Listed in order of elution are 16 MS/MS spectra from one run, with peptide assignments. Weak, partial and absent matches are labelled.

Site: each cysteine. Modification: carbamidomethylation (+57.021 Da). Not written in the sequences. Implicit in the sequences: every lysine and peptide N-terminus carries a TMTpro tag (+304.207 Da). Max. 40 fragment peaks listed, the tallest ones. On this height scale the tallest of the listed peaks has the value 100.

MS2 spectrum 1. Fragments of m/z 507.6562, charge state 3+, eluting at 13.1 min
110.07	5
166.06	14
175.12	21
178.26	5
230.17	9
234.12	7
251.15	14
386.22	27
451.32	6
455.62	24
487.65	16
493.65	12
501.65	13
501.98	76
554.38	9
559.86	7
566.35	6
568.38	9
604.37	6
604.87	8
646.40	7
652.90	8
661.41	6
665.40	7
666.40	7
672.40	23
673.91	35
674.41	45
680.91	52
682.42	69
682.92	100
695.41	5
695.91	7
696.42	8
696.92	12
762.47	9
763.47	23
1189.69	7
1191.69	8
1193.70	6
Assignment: no reliable match
Observed mass: 1519.947 Da

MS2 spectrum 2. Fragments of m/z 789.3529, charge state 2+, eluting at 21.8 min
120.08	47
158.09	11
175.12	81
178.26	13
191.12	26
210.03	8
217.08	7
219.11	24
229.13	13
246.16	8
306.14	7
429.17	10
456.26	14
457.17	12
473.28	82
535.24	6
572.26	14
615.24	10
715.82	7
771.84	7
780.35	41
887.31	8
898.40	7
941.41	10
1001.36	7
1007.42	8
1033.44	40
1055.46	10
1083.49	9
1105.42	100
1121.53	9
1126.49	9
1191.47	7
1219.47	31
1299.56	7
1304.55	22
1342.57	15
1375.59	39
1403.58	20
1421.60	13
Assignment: no peptide assigned
Observed mass: 1576.691 Da

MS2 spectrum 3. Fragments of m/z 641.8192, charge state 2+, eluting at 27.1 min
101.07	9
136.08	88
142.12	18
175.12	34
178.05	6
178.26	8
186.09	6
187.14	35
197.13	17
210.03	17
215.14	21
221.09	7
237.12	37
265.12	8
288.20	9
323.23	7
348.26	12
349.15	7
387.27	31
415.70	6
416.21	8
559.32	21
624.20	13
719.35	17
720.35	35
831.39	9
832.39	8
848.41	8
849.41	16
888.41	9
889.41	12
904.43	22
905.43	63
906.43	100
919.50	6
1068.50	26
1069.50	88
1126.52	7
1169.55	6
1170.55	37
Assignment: no peptide assigned
Observed mass: 1281.624 Da

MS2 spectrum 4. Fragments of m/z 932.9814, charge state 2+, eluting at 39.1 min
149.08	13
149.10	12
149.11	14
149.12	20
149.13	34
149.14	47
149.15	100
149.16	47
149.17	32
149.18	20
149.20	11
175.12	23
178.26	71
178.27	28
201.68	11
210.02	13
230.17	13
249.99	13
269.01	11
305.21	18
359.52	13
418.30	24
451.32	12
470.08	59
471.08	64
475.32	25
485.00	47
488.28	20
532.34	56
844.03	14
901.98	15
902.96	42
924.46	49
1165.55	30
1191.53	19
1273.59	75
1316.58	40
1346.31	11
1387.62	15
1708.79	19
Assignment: not identified
Observed mass: 1863.948 Da

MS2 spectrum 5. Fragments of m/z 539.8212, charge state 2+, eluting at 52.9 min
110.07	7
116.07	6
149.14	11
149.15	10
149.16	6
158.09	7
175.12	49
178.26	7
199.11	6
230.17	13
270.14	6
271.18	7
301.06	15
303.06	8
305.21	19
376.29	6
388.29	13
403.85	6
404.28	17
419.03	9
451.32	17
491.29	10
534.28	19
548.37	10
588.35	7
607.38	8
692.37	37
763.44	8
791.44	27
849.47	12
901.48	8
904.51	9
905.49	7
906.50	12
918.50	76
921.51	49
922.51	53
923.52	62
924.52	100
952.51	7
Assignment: unidentified
Observed mass: 1077.628 Da

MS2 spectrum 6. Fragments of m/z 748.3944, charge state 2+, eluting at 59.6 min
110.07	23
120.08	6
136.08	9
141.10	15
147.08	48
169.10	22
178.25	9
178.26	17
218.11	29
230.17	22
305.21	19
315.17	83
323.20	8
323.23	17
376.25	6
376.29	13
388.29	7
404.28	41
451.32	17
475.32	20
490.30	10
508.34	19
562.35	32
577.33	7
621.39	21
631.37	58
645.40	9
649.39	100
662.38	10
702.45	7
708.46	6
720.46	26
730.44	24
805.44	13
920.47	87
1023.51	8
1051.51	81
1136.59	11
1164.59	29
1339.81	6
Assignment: no reliable match
Observed mass: 1494.774 Da

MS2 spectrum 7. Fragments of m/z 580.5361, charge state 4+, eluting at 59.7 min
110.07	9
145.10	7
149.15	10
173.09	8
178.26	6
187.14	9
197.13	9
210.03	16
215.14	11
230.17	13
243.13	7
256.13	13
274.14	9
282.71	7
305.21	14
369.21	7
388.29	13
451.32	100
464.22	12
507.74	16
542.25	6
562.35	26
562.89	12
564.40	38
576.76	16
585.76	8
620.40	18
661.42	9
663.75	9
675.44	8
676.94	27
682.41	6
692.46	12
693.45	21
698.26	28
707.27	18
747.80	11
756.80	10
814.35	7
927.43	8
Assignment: unknown
Observed mass: 2318.115 Da

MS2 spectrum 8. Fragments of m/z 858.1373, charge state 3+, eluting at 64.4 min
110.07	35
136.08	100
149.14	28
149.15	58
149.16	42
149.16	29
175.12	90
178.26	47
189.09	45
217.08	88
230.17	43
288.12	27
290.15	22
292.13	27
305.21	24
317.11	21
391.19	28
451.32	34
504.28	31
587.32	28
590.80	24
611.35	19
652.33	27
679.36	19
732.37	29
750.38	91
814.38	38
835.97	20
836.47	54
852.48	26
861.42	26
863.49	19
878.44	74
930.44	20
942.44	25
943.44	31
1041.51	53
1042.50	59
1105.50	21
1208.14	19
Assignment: DMTMFVTASKDNTAK
Confidence: uncertain
Observed mass: 2571.390 Da
Assignments: [(451.32, "y1"), (852.48, "y5"), (652.33, "b3"), (930.44, "b5"), (305.21, "tag ion")]

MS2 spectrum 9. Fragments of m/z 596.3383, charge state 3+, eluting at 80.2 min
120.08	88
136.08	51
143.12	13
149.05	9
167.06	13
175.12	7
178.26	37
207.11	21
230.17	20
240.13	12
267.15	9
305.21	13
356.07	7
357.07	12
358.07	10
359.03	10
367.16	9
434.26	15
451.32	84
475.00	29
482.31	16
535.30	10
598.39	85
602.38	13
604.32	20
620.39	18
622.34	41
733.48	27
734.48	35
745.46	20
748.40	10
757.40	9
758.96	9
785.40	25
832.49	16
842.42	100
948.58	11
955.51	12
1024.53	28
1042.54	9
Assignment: unknown
Observed mass: 1785.993 Da

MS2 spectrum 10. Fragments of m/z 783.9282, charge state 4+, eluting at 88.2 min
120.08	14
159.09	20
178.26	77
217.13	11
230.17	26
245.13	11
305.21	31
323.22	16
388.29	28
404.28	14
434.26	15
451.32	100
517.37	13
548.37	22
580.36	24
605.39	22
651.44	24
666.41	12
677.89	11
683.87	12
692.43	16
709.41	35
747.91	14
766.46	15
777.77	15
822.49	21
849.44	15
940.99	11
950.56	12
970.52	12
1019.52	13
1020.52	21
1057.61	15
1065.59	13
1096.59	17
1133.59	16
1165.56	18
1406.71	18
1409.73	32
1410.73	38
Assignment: QLLHNFPPDQLTSSGAPFWSGPK
Confidence: probable
Chemical formula: C133[13C]14H220N32[15N]4O39
Monoisotopic mass: 3131.6690 Da
Error: +4.7 ppm
Explained intensity: 32%
Protein's organism: Mus musculus
Observed mass: 3131.684 Da
Stretches of unproven order: Q1-F6, P7-D9, L11-G15, A16-W19
Assignments: [(451.32, "y1"), (548.37, "y2"), (605.39, "y3"), (692.43, "y4"), (1057.61, "b6"), (683.87, "b9 2+"), (747.91, "b10 2+"), (970.52, "b15 2+"), (120.08, "Imm-F"), (159.09, "Imm-W"), (305.21, "tag ion")]

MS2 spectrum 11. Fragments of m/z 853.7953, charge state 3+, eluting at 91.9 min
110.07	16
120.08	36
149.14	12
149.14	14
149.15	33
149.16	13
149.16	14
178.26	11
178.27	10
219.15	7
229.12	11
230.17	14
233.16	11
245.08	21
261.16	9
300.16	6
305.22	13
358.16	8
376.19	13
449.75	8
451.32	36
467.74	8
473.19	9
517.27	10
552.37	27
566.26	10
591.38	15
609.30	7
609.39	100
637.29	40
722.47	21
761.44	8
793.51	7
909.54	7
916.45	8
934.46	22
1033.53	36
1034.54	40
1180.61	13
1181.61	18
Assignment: unidentified
Observed mass: 2558.364 Da

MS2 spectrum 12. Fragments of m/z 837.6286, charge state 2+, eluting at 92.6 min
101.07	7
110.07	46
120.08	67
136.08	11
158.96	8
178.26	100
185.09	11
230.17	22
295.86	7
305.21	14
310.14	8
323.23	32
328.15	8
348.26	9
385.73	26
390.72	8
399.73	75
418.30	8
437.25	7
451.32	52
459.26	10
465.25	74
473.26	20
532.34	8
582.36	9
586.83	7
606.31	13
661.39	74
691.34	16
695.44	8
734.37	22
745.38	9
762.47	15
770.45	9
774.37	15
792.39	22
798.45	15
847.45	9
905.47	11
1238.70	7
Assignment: unidentified
Observed mass: 1673.243 Da

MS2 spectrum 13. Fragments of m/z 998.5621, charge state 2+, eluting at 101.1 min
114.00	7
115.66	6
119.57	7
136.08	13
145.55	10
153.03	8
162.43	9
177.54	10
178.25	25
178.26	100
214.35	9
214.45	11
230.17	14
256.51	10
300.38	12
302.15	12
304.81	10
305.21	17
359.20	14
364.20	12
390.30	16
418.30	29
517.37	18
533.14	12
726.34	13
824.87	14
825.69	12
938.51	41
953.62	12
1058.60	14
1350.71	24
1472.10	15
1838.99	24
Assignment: LVEPVTDYLFGVPSR
Confidence: probable
Chemical formula: C87[13C]7H147N19[15N]2O26
Monoisotopic mass: 1995.1002 Da
Error: +4.7 ppm
Explained intensity: 33%
Protein's organism: Mus musculus
Observed mass: 1995.110 Da
Stretches of unproven order: P4-D7, Y8-V12, P13-R15
Assignments: [(359.20, "y3"), (938.51, "y8"), (1350.71, "y12"), (418.30, "b1"), (517.37, "b2"), (1058.60, "b7"), (390.30, "a1"), (136.08, "Imm-Y"), (305.21, "tag ion")]

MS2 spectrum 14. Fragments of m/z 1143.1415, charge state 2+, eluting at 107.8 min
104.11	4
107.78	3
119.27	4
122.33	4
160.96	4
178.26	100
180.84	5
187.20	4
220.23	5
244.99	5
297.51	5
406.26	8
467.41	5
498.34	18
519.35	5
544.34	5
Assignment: TIPCFNPNTLLPDPLLR
Confidence: uncertain
Observed mass: 2284.268 Da
Assignments: [(498.34, "y4"), (406.26, "b1"), (519.35, "b2")]

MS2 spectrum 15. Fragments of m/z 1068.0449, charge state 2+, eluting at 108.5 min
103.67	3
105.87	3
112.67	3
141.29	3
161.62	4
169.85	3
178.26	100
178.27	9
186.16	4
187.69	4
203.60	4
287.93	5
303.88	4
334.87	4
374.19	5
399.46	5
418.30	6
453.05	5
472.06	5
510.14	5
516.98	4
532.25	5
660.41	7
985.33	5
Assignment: no reliable match
Observed mass: 2134.075 Da

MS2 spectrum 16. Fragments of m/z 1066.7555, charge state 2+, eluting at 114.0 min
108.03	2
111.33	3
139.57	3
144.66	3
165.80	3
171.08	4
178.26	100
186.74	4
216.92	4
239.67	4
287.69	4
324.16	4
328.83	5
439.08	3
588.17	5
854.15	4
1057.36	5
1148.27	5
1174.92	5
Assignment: no peptide assigned
Observed mass: 2131.496 Da

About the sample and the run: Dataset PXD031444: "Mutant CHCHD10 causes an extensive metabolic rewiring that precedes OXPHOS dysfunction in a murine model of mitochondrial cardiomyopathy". The sample is from Mus musculus. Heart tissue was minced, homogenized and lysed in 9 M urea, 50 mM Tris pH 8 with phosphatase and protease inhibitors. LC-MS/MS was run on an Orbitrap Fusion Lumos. Sample details: material: heart. Cleavage enzyme: trypsin. The measurements used Orbitrap Fusion Lumos as the mass spectrometer and HCD for fragmentation.